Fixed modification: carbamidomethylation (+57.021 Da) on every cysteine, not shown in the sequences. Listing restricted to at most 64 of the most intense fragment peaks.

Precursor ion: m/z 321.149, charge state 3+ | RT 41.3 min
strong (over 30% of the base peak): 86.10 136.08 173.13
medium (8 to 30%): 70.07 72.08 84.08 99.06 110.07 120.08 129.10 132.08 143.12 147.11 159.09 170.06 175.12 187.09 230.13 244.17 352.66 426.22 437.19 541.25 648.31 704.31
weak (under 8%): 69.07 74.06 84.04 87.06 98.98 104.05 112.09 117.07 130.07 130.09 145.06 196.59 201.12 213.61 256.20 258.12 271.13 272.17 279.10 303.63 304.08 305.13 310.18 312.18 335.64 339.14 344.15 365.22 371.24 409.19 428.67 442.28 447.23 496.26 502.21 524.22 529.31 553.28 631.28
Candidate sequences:
  AWYDNHR (firm, 99%)
Modifications: none
Elemental formula: C43H56N14O12
Matched intensity: 34%
From protein: DnaJ homolog subfamily C member 21 (DNAJC21, Q5F1R6)
Neutral mass: 960.425 Da
Stretches of unproven order: A1-W2
Peak labels: imm(Y) 136.08; y_4 541.25; imm(W) 159.09; y_6-NH3 2+ 437.19; y_1 175.12; y_3 426.22; y_5 2+ 352.66; a_2 230.13; y_5 704.31; imm(H) 110.07; y_2 312.18; imm(N) 87.06; y_5-NH3 2+ 344.15; y_3 2+ 213.61; y_4-NH3 524.22; y_4 2+ 271.13; imm(R-NH3) 112.09; b_2 258.12; y_3-NH3 409.19

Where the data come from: Sample species: Homo sapiens. Experimental condition: material: cells; extract: anti-Flag immunoprecipitation. Peptides were generated by digestion with trypsin. For these measurements the instrument was Q Exactive HF and fragmentation was done by HCD.